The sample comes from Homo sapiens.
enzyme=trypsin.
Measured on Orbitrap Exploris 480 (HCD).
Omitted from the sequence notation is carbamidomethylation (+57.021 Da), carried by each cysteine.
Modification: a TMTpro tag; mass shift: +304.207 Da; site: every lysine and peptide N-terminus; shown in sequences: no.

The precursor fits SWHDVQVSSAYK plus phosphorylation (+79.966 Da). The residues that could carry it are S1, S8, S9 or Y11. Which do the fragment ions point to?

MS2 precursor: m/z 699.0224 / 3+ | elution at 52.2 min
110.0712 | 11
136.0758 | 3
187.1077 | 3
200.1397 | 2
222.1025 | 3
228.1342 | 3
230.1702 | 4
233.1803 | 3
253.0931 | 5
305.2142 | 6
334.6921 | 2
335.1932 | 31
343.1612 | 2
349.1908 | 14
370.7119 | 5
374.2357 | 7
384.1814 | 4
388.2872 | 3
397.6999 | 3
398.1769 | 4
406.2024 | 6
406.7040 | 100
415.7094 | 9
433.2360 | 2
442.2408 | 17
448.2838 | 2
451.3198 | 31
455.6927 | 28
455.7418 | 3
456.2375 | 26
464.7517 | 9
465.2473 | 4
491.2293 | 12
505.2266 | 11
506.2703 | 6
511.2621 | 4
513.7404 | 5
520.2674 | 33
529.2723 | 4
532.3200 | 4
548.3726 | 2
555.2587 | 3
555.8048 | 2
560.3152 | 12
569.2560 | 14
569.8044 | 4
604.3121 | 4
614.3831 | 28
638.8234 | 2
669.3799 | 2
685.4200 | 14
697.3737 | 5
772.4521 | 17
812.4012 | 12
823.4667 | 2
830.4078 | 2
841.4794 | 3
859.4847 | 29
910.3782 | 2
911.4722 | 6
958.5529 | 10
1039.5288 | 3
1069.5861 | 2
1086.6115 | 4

S1 fits b4++ at 455.6927, b6++ at 569.2560 and y5 at 859.4847; the alternative, S8, fails to. On the basis of b4++ at 455.6927, y4 at 772.4521 and y5 at 859.4847, the site that fits is S1, not S9. The fragment evidence, b4++ at 455.6927, y2 at 614.3831 and y5 at 859.4847, agrees with S1 but not with Y11. The site of modification is S1; the peptide is S(+79.97)WHDVQVSSAYK.

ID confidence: almost certain
What each peak is: 406.7040 -> b4-H3PO4++ | 520.2674 -> b6-H3PO4++ | 451.3198 -> y1 | 859.4847 -> y5 | 455.6927 -> b4++ | 614.3831 -> y2 | 456.2375 -> b5-H3PO4++ | 772.4521 -> y4 | 685.4200 -> y3 | 349.1908 -> b3-H3PO4++ | 569.2560 -> b6++ | 812.4012 -> b4-H3PO4 | 560.3152 -> b2-H3PO4 | 505.2266 -> b5++ | 110.0712 -> H immonium | 958.5529 -> y6 | 305.2142 -> tag ion | 911.4722 -> b5-H3PO4 | 697.3737 -> b3-H3PO4 | 253.0931 -> internal-HD | 398.1769 -> b3++ | 1086.6115 -> y7 | 569.8044 -> b7-H3PO4++ | 136.0758 -> Y immonium | 187.1077 -> internal-VS | 228.1342 -> internal-VQ | 1039.5288 -> b6-H3PO4 | 841.4794 -> y5-H2O | 200.1397 -> internal-VQ-CO | 1069.5861 -> y7-NH3 | 910.3782 -> b4 | 343.1612 -> internal-DVQ